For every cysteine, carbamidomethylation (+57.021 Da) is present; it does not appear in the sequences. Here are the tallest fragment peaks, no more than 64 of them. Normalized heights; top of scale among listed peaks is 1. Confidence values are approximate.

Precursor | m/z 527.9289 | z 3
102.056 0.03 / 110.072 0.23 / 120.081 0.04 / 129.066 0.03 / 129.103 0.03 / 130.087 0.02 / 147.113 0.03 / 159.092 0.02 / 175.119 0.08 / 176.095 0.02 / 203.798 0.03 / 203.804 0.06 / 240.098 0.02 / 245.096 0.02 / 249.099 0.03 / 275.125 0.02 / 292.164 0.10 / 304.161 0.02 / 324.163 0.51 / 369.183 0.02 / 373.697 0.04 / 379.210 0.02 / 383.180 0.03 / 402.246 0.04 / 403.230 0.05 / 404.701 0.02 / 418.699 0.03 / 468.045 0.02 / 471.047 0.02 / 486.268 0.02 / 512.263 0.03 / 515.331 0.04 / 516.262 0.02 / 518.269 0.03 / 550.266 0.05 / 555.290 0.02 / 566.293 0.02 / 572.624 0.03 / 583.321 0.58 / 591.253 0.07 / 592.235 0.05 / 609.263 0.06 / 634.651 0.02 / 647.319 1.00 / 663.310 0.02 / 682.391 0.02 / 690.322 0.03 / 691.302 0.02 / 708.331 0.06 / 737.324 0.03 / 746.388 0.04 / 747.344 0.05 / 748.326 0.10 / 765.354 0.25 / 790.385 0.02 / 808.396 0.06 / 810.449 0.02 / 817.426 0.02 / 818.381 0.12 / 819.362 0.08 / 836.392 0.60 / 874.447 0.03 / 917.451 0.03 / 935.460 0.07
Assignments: {"y1 +R": 175.119, "y2 +E": 304.161, "y3 +V": 403.230, "y4 +M(+15.99)": 550.266, "y5 +P": 647.319, "y5++": 324.163, "y6 +V": 746.388, "y6++": 373.697, "y7 +A": 817.426, "y8 +G": 874.447, "b3 +QHL": 379.210, "b5 +DD": 609.263, "b6 +V": 708.331, "b7 +G": 765.354, "b7++": 383.180, "b8 +A": 836.392, "b8++": 418.699, "b9 +V": 935.460, "y4-CH4SO": 486.268, "y5-CH4SO": 583.321, "y5-CH4SO++": 292.164, "y6-CH4SO": 682.391, "y8-CH4SO": 810.449, "b2-NH3": 249.099, "b5-H2O": 591.253, "b5-NH3": 592.235, "b6-H2O": 690.322, "b6-NH3": 691.302, "b7-H2O": 747.344, "b7-NH3": 748.326, "b8-H2O": 818.381, "b8-NH3": 819.362, "b9-H2O": 917.451, "a8": 808.396, "internal GA": 129.066, "internal PM(+15.99)": 245.096, "imm E": 102.056, "imm H": 110.072}
Ranking:
- QHLDDVGAVPM(+15.99)VER (99%)
Elemental formula: C66H108N20O23S; Calculated monoisotopic mass: 1580.7617 Da; Protein: KAT8 regulatory NSL complex subunit 1 (KANSL1, Q7Z3B3); Species: Homo sapiens; Observed mass: 1580.765 Da; Stretches of unproven order: Q1-L3

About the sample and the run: The sample was prepared from Homo sapiens. Recorded for this sample: strain: U2OS; material: cells; method: Q Exactive HF; fraction: F1. The digesting enzyme was trypsin. MS/MS fragmentation: HCD.